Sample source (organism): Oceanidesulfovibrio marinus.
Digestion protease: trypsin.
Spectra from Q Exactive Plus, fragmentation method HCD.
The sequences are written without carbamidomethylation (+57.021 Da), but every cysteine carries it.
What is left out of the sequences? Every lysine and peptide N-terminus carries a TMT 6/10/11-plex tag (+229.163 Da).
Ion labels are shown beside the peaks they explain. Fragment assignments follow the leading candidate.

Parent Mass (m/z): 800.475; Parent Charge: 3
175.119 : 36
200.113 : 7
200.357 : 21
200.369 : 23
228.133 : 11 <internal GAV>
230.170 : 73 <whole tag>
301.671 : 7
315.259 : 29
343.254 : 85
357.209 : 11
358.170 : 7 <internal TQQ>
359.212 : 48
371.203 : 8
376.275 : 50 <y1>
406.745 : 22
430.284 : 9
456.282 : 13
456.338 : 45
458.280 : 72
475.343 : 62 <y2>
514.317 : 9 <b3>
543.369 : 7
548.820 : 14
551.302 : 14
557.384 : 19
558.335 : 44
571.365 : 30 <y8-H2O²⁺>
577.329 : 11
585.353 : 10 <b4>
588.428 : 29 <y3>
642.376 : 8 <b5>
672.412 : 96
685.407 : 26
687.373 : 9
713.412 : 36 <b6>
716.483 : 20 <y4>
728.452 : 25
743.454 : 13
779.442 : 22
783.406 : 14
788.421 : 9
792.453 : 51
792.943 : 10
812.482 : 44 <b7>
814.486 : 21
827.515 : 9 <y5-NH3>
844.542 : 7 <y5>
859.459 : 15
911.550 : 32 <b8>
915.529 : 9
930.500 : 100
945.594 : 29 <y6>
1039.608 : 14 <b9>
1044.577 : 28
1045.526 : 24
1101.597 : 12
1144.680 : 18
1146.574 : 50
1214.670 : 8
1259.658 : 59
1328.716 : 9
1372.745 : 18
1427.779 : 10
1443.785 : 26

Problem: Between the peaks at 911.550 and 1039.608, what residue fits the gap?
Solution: That is a gap of 128.058, so it matches glutamine (Q) (residue mass 128.059).

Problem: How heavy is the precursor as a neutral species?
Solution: Neutral mass: 2398.403 Da; formula: (m/z − 1.00728) × 3.

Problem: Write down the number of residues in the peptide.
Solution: Peptide length = 20 residues.

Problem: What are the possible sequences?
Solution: NVAAGAVVQGGSTITQQIVK
Assignment confidence: 99%